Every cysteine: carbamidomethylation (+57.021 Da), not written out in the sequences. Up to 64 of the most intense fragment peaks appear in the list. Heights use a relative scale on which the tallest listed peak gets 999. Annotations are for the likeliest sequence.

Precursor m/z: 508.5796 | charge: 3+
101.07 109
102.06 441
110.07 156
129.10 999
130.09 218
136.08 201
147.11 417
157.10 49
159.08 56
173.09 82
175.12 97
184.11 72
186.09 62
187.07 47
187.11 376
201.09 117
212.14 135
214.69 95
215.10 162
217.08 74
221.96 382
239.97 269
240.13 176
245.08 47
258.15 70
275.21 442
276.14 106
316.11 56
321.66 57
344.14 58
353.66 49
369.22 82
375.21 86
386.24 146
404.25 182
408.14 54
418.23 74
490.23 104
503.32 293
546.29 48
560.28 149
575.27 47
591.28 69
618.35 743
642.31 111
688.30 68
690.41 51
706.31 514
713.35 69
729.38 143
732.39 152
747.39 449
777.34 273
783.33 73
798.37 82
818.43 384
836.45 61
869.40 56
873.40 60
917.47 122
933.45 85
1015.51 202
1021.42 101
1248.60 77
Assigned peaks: 147.11 (y1+), 275.21 (y2+), 404.25 (y3+), 503.32 (y4+), 618.35 (y5+), 747.39 (y6+), 818.43 (y7+), 933.45 (y8+), 575.27 (y10++), 1248.60 (y11+), 276.14 (b2+), 375.21 (b3+), 490.23 (b4+), 591.28 (b5+), 706.31 (b6+), 353.66 (b6++), 777.34 (b7+), 1021.42 (b9+), 129.10 (y1-H2O+), 130.09 (y1-NH3+), 386.24 (y3-H2O+), 729.38 (y6-H2O+), 212.14 (b2-CH4SO+), 642.31 (b6-CH4SO+), 688.30 (b6-H2O+), 713.35 (b7-CH4SO+), 159.08 (internal DA-CO), 173.09 (internal AE-CO), 187.07 (internal DA), 187.11 (internal VD-CO), 201.09 (internal AE), 215.10 (internal VD), 217.08 (internal DT), 240.13 (internal EK-H2O), 245.08 (internal ED), 258.15 (internal EK), 316.11 (internal DAE), 344.14 (internal EDV), 102.06 (immonium E)
Interpretation: M(ox)KVDTDAEDVEKK
Probability: 99%
Runners-up: none
Chemical formula: C62H106N16O26S
Monoisotopic mass: 1522.7185 Da
Share of listed intensity explained: 74%
Bond coverage: 11 of 12
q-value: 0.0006
From protein: Heterogeneous nuclear ribonucleoprotein R (LOC104245871, A0A1U7YM09)
Observed mass: 1522.717 Da
Order not shown by the fragments: M1-K2

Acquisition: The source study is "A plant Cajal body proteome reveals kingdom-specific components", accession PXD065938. This one is from Nicotiana benthamiana. Sample details: material: leaf; extract: streptavidin-enriched biotinylated proteins; treatment: biotin labelling; method: Q Exactive HF, top7; pooled peak list. enzyme=trypsin. Processing: isotope clusters collapsed and converted to charge 1; other peaks left as measured.